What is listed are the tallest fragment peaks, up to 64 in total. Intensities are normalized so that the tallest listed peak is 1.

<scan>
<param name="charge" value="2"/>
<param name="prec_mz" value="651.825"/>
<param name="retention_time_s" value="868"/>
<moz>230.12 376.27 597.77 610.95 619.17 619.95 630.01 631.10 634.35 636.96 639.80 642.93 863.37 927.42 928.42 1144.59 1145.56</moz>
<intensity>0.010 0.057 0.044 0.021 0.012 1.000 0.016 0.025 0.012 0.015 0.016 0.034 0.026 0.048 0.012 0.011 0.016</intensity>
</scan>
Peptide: [+229.1629]-TM[+15.9949]SC[+57.0215]SDK[+229.1629] (about even)
Observed mass: 1301.635 Da
What each peak is: 376.27 [y1], 642.93 [precursor-18(2+)], 927.42 [b6], 928.42 [b6 M+1]

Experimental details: The sample material stems from Mus musculus. Enzyme used for proteolysis: trypsin. Which instrument and fragmentation? Orbitrap Fusion Lumos and CID. Expect fragment mass errors of up to 0.5 m/z.